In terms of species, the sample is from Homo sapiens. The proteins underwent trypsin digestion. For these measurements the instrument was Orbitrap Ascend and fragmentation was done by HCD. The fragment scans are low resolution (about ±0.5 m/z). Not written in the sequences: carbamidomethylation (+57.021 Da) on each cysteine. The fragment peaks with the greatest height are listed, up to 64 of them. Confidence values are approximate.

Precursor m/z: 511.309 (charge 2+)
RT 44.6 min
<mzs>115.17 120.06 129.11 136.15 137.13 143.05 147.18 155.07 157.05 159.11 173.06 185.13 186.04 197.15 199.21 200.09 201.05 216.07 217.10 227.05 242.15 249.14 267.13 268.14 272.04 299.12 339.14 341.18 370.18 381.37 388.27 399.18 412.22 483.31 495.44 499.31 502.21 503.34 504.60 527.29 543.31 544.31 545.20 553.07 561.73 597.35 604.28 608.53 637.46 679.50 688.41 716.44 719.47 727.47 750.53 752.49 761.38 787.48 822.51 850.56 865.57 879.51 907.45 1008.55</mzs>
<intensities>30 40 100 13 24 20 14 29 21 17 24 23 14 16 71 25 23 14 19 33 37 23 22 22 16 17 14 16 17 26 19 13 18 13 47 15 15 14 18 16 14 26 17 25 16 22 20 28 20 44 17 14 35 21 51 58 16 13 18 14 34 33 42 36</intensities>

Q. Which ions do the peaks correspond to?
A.
- y1 +K(+8), 155.07
- y3 +IL, 381.37
- y4 +N, 495.44
- y5 +I, 608.53
- y6 +A, 679.50
- y7 +A, 750.53
- y8 +E, 879.51
- b2 +AA, 143.05
- b3 +E, 272.04
- b6 +AAI, 527.29
- y1-H2O, 137.13
- b9-NH3, 850.56
- a2, 115.17
- parent-H2O^2+, 502.21

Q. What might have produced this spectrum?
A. AAEAAINILK(+8)
Assignment confidence: 0.99
Alternatives: none in contention

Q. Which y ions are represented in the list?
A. y1, y3, y4, y5, y6, y7 and y8.

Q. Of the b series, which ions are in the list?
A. b2, b3 and b6.